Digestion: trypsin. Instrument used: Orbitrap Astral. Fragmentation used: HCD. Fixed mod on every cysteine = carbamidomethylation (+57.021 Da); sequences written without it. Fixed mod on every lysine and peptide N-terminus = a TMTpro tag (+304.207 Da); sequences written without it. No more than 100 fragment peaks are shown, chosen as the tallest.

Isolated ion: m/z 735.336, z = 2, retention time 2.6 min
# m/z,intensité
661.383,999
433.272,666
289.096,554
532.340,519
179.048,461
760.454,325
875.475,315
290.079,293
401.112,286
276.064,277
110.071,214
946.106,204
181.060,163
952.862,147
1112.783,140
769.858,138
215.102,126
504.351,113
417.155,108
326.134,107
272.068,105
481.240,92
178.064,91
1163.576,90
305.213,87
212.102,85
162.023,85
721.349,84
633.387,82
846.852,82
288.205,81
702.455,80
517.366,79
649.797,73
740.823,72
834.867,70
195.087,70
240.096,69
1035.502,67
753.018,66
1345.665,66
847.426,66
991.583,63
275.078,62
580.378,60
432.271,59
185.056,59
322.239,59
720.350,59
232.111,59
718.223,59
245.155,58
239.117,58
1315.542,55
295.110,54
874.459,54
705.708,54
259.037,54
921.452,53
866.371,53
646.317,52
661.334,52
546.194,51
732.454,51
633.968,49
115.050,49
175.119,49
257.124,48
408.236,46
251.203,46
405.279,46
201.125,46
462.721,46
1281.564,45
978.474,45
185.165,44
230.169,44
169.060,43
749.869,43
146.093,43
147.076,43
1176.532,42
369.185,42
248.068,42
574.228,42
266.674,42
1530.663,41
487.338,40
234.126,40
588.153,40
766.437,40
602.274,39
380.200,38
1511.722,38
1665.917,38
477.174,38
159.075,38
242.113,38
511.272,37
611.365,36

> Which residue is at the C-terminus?
It is cysteine (C).

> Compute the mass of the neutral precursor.
Taking the proton mass 1.00728 off the m/z and then multiplying by 2 gives 1468.657 Da.

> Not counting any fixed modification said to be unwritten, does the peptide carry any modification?
No, none.

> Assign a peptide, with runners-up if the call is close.
QVEVDCQQC (99%)

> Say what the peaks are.
179.048 [y1] | 289.096 [y2-18] | 290.079 [y2-17] | 305.213 [intact tag] | 405.279 [a1] | 417.155 [y3-18] | 433.272 [b1] | 504.351 [a2] | 532.340 [b2] | 633.387 [a3] | 661.383 [b3] | 732.454 [a4] | 760.454 [b4] | 875.475 [b5] | 1035.502 [b6] | 1163.576 [b7]

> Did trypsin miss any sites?
Missed cleavages: none.

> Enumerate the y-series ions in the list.
y1.

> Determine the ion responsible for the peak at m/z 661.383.
m/z 661.383 is b3: the first 3 residues (QVE), charge 1+.

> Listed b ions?
b1, b2, b3, b4, b5, b6 and b7.